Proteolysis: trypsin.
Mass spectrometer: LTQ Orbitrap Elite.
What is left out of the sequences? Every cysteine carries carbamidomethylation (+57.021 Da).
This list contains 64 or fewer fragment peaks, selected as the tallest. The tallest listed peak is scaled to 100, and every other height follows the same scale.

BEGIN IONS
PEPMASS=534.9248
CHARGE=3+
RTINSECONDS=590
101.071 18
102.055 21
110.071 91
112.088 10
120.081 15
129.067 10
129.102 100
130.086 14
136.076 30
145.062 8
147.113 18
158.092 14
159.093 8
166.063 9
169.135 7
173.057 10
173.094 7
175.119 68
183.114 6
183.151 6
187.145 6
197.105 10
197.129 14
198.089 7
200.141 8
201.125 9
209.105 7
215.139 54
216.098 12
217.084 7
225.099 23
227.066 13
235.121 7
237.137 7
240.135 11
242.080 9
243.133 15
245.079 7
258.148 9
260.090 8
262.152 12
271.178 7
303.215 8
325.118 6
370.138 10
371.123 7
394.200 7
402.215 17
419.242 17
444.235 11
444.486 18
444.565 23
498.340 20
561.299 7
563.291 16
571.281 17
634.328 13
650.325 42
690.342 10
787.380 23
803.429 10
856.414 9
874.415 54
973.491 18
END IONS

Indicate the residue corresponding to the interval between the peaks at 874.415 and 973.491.
A gap of 99.076 fits valine (V), residue mass 99.068.

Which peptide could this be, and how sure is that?
LEDGSQVSHSGSPFR
Conf.: 0.99

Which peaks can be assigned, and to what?
175.119 → y1
419.242 → y3
563.291 → y5
650.325 → y6
787.380 → y7
394.200 → y7 2+
874.415 → y8
973.491 → y9
243.133 → b2
158.092 → y1-NH3
402.215 → y3-NH3
856.414 → y8-H2O
215.139 → a2
145.062 → internal GS
173.057 → internal DG
197.105 → internal SH-CO
198.089 → internal SQ-H2O
216.098 → internal SQ
225.099 → internal SH
227.066 → internal ED-H2O
245.079 → internal ED
101.071 → Q immonium
102.055 → E immonium
110.071 → H immonium
112.088 → R-NH3 immonium
120.081 → F immonium

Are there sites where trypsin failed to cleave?
It has none.

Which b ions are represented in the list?
b2.